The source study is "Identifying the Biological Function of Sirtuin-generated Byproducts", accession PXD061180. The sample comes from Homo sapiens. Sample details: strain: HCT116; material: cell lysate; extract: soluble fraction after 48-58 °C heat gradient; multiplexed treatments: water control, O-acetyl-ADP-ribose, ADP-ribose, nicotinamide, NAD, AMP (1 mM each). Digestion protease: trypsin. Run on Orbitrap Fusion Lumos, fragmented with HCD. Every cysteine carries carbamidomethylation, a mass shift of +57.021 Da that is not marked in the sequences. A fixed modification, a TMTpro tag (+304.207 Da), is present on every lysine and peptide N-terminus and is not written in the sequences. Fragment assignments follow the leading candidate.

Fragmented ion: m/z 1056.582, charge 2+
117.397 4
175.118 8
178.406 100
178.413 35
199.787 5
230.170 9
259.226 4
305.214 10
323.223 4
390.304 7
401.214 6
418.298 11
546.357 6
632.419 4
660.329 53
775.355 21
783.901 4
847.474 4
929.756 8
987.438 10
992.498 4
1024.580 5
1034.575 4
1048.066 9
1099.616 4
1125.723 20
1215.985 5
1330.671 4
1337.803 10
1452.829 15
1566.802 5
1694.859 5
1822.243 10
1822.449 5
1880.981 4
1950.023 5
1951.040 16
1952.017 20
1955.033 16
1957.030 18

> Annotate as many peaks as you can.
175.118 (y1); 305.214 (cleaved tag); 390.304 (a1); 401.214 (y3); 418.298 (b1); 546.357 (b2); 660.329 (y6); 775.355 (y7); 783.901 (y11(2+)); 847.474 (b10-H2O(2+)); 987.438 (y9); 1048.066 (precursor-NH3(2+)); 1125.723 (b4); 1337.803 (b6); 1452.829 (b7); 1566.802 (y11); 1694.859 (y12)

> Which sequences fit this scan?
IQFKPDDGTTPER
Est. probability: 0.99

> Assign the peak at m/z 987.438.
m/z 987.438 is labelled y9, which refers to the last 9 residues (PDDGTTPER), charge 1+.